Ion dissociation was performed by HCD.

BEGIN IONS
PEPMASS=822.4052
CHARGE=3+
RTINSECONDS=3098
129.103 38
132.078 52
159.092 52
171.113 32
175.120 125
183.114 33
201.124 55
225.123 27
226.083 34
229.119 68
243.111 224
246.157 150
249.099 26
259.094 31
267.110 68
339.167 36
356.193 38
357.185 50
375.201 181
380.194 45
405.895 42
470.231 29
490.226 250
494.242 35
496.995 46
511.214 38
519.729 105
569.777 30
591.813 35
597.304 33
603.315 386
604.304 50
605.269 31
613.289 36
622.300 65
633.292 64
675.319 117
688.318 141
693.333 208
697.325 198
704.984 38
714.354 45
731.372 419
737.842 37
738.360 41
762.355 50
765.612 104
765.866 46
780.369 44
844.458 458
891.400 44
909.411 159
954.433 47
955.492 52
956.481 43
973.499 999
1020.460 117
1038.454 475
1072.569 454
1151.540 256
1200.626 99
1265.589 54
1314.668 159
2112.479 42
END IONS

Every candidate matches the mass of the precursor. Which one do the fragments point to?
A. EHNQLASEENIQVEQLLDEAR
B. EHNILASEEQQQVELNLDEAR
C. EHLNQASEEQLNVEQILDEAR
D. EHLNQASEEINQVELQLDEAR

The answer is D.

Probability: 0.99
Peaks accounted for:
y(8): 973.499
b(9): 1038.454
y(7): 844.458
y(9): 1072.569
y(6): 731.372
y(5): 603.315
b(10): 1151.540
y(4): 490.226
internal-NQ: 243.111
b(6): 693.333
b(12)²⁺: 697.325
y(3): 375.201
y(11): 1314.668
b(8): 909.411
y(2): 246.157
b(12)-H2O²⁺: 688.318
y(1): 175.120
b(6)-H2O: 675.319
b(9)²⁺: 519.729
y(10): 1200.626
internal-VE: 229.119
b(2): 267.110
b(5): 622.300
b(11)²⁺: 633.292
internal-VE-CO: 201.124
b(11): 1265.589
y(8)-H2O: 955.492
b(7)-H2O: 762.355
b(3): 380.194
b(8)-H2O: 891.400
b(7): 780.369
y(8)-NH3: 956.481
internal-LNQ: 356.193
b(9)-NH3²⁺: 511.214
b(4): 494.242
y(10)-H2O²⁺: 591.813
internal-EE: 259.094
b(5)-NH3: 605.269
b(2)-H2O: 249.099